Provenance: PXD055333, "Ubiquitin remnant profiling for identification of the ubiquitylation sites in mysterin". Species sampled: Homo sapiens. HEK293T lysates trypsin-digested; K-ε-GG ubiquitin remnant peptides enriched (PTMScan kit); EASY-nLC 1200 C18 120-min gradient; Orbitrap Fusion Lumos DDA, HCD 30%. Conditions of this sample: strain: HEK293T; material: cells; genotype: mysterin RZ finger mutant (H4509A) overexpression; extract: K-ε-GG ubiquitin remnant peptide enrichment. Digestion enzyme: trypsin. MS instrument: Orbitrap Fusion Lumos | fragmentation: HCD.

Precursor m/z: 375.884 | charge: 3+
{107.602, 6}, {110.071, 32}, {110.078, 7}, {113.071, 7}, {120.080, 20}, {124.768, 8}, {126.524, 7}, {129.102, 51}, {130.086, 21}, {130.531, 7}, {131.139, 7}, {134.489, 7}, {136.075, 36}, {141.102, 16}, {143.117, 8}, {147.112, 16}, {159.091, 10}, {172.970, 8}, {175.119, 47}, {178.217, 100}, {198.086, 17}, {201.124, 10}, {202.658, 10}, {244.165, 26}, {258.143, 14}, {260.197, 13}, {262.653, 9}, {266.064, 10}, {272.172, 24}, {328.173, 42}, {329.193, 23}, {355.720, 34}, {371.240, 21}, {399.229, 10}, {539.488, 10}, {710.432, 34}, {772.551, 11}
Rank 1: LGSASPK[GG]VPR, almost certain, 99%
Modified residues: a diglycine remnant of ubiquitin on K7
Elemental formula: C48H84N16O15
Cleavages seen: 6 of 9
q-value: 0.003
Protein's organism: Homo sapiens
Neutral mass: 1124.630 Da
Fragment annotation: 175.12: y1; 355.72: y5 2+; 710.43: y5; 272.17: y2; 371.24: y3; 258.14: b3; 399.23: y6 2+; 143.12: a2